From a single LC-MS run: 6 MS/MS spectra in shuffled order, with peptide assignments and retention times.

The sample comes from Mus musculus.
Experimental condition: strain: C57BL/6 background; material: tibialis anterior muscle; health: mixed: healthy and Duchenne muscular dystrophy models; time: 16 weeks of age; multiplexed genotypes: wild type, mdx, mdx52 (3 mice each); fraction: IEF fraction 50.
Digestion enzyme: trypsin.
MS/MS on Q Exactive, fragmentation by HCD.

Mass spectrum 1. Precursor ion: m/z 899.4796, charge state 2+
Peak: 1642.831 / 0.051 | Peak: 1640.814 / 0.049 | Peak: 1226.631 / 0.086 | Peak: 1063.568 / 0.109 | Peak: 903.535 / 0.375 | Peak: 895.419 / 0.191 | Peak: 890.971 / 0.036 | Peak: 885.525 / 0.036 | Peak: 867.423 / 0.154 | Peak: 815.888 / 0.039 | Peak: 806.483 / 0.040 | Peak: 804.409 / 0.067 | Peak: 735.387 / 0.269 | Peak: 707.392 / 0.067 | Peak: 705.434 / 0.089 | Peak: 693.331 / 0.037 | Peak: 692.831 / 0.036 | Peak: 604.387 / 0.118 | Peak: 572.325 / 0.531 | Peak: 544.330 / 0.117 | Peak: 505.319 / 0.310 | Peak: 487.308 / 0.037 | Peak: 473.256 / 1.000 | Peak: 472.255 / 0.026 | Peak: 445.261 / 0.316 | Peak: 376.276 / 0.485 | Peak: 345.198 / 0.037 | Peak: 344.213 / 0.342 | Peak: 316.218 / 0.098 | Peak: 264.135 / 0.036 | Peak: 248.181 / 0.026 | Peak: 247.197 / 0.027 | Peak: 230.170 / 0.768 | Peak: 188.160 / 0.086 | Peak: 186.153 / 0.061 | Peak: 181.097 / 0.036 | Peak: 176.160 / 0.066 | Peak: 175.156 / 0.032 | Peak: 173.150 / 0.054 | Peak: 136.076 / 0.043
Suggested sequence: (+229.16)-NEVYC(+57.02)PTTVEK(+229.16)
Estimated probability: 0.99
Ion assignments: 376.276 (y1+); 505.319 (y2+); 604.387 (y3+); 705.434 (y4+); 806.483 (y5+); 903.535 (y6+); 1063.568 (y7+); 1226.631 (y8+); 344.213 (b1+); 473.256 (b2+); 572.325 (b3+); 735.387 (b4+); 895.419 (b5+); 487.308 (y2-H2O+); 885.525 (y6-H2O+); 316.218 (a1+); 445.261 (a2+); 544.330 (a3+); 707.392 (a4+); 867.423 (a5+); 890.971 (precursor-NH3++); 136.076 (imm Y); 230.170 (cleaved tag)
tR = 36.1 min

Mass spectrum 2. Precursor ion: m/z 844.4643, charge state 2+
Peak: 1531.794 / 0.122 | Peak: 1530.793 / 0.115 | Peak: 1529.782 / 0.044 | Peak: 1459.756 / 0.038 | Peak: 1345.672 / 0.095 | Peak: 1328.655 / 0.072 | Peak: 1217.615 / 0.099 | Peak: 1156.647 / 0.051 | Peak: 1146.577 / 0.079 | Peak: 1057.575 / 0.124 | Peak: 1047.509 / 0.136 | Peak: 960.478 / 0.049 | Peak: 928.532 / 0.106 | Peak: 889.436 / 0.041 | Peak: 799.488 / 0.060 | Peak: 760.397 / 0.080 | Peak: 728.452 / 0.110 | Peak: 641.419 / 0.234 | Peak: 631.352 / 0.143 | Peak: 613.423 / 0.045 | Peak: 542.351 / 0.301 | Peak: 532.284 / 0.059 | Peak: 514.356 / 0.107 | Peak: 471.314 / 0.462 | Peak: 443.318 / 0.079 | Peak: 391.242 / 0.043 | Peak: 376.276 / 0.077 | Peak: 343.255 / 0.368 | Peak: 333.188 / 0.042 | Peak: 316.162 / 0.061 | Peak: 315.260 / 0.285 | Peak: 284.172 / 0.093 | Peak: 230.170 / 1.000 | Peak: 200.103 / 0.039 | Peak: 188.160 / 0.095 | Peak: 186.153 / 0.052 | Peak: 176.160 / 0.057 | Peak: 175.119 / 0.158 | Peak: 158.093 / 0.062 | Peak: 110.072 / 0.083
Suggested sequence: (+229.16)-LQAVSAEEVAQTGR
Estimated probability: 0.99
Ion assignments: 175.119 (y1+); 333.188 (y3+); 532.284 (y5+); 631.352 (y6+); 760.397 (y7+); 889.436 (y8+); 960.478 (y9+); 1047.509 (y10+); 1146.577 (y11+); 1217.615 (y12+); 1345.672 (y13+); 343.255 (b1+); 471.314 (b2+); 542.351 (b3+); 641.419 (b4+); 728.452 (b5+); 799.488 (b6+); 928.532 (b7+); 1057.575 (b8+); 1156.647 (b9+); 158.093 (y1-NH3+); 316.162 (y3-NH3+); 1328.655 (y13-NH3+); 315.260 (a1+); 443.318 (a2+); 514.356 (a3+); 613.423 (a4+); 200.103 (int QA); 230.170 (cleaved tag)
tR = 40.1 min

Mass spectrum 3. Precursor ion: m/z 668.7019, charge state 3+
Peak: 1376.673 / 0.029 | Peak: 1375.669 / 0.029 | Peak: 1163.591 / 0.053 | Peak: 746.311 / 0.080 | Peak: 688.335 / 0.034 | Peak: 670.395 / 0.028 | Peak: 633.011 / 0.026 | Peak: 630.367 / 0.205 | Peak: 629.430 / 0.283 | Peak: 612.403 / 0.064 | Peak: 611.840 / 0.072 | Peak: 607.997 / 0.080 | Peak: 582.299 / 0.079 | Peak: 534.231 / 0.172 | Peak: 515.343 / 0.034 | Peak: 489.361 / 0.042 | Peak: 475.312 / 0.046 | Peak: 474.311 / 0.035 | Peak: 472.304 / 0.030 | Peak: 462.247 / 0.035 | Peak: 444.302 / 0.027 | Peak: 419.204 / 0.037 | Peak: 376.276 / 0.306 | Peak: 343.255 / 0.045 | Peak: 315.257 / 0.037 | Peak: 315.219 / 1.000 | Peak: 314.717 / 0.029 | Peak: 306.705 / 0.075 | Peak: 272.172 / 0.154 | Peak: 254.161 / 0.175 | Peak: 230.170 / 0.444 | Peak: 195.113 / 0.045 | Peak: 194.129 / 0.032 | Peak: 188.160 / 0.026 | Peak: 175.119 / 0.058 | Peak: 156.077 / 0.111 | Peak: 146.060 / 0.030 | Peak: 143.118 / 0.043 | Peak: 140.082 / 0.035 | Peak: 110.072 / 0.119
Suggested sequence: (+229.16)-LTADFRDDPDPRK(+229.16)
Estimated probability: 0.99
Ion assignments: 376.276 (y1+); 629.430 (y3+); 315.219 (y3++); 343.255 (b1+); 444.302 (b2+); 515.343 (b3+); 630.367 (b4+); 1163.591 (b8+); 582.299 (b8++); 1375.669 (b10+); 688.335 (b10++); 612.403 (y3-NH3+); 306.705 (y3-NH3++); 315.257 (a1+); 254.161 (int PR); 419.204 (int DFR); 534.231 (int DFRD); 230.170 (cleaved tag); 1376.673 (b10+ M+1)
tR = 33.3 min

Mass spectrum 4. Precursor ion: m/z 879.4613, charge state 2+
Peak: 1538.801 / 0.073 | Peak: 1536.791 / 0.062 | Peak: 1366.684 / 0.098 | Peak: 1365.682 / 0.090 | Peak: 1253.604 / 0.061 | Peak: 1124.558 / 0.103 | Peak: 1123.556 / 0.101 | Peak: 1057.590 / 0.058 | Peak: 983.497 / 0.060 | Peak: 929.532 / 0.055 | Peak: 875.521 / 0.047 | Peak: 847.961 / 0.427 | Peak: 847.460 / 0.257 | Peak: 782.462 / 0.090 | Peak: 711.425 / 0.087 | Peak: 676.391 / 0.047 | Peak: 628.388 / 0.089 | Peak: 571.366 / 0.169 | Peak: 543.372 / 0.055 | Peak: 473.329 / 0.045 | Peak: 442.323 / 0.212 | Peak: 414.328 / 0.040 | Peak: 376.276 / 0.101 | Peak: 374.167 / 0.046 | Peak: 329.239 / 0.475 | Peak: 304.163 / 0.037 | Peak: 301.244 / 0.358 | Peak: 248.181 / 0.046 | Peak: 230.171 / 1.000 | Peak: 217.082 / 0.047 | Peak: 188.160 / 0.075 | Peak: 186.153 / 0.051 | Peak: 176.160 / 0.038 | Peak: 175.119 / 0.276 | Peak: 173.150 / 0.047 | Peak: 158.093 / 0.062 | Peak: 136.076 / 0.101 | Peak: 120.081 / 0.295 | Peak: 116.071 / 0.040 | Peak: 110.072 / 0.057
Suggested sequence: (+229.16)-VLEGM(+15.99)AFAGFVSER
Estimated probability: 0.99
Ion assignments: 175.119 (y1+); 304.163 (y2+); 983.497 (y9+); 329.239 (b1+); 442.323 (b2+); 571.366 (b3+); 628.388 (b4+); 158.093 (y1-NH3+); 374.167 (y3-NH3+); 1123.556 (y11-CH4SO+); 1365.682 (y13-CH4SO+); 711.425 (b5-CH4SO+); 782.462 (b6-CH4SO+); 929.532 (b7-CH4SO+); 1057.590 (b9-CH4SO+); 301.244 (a1+); 414.328 (a2+); 543.372 (a3+); 847.460 (precursor-CH4SO++); 120.081 (imm F); 230.171 (cleaved tag); 847.961 (precursor-CH4SO++ M+1); 1124.558 (y11-CH4SO+ M+1); 1366.684 (y13-CH4SO+ M+1)
tR = 53.6 min

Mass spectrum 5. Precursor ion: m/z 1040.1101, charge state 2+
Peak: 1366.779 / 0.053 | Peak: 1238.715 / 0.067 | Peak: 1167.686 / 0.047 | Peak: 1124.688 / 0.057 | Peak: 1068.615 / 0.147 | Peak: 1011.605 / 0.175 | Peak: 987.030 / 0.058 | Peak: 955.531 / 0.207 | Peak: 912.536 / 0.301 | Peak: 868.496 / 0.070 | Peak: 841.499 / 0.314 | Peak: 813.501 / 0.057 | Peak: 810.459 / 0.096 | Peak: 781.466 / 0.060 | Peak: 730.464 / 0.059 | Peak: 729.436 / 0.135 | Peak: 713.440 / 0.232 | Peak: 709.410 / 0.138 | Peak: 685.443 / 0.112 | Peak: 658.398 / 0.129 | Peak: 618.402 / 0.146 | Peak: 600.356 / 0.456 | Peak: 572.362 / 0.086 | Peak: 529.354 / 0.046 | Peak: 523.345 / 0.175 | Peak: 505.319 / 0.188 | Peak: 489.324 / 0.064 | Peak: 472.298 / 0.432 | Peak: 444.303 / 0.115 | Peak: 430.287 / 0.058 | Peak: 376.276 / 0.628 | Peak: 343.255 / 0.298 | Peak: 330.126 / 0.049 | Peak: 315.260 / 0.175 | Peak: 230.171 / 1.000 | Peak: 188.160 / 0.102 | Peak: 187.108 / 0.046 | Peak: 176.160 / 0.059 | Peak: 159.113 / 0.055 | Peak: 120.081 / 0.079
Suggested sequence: (+229.16)-LEQLQAVLSSYLEK(+229.16)
Estimated probability: 0.99
Ion assignments: 376.276 (y1+); 505.319 (y2+); 618.402 (y3+); 781.466 (y4+); 868.496 (y5+); 955.531 (y6+); 1068.615 (y7+); 1167.686 (y8+); 1238.715 (y9+); 1366.779 (y10+); 343.255 (b1+); 472.298 (b2+); 600.356 (b3+); 713.440 (b4+); 841.499 (b5+); 912.536 (b6+); 1011.605 (b7+); 1124.688 (b8+); 315.260 (a1+); 444.303 (a2+); 572.362 (a3+); 685.443 (a4+); 813.501 (a5+); 230.171 (cleaved tag)
tR = 61.1 min

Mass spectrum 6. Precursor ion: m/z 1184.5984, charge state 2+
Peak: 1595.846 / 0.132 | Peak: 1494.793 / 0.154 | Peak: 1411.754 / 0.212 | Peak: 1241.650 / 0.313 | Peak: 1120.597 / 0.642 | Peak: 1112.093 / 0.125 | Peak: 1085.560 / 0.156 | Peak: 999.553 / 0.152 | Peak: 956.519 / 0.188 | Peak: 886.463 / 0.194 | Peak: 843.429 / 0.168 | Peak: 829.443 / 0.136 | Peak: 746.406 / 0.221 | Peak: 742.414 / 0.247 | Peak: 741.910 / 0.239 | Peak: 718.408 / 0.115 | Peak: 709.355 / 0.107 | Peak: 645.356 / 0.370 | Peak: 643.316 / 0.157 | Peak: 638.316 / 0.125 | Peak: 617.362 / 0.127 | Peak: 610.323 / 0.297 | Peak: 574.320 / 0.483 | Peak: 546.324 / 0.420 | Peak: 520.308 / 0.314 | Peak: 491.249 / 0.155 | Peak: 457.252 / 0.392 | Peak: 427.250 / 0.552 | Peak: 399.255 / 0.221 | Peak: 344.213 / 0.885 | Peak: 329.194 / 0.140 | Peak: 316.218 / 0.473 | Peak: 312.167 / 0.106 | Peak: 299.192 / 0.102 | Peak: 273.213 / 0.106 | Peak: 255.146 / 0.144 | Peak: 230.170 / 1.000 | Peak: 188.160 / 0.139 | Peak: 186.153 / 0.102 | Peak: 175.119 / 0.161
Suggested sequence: (+229.16)-NM(+15.99)FATM(+15.99)GIGVEISLGEQGPR
Estimated probability: 0.99
Ion assignments: 175.119 (y1+); 329.194 (y3+); 457.252 (y4+); 643.316 (y6+); 843.429 (y8+); 956.519 (y9+); 1085.560 (y10+); 1241.650 (y12+); 1411.754 (y14+); 344.213 (b1+); 491.249 (b2+); 638.316 (b3+); 709.355 (b4+); 255.146 (y2-NH3+); 312.167 (y3-NH3+); 1494.793 (y15-CH4SO+); 1595.846 (y16-CH4SO+); 427.250 (b2-CH4SO+); 574.320 (b3-CH4SO+); 645.356 (b4-CH4SO+); 746.406 (b5-CH4SO+); 316.218 (a1+); 610.323 (a3+); 230.170 (cleaved tag)
tR = 53.0 min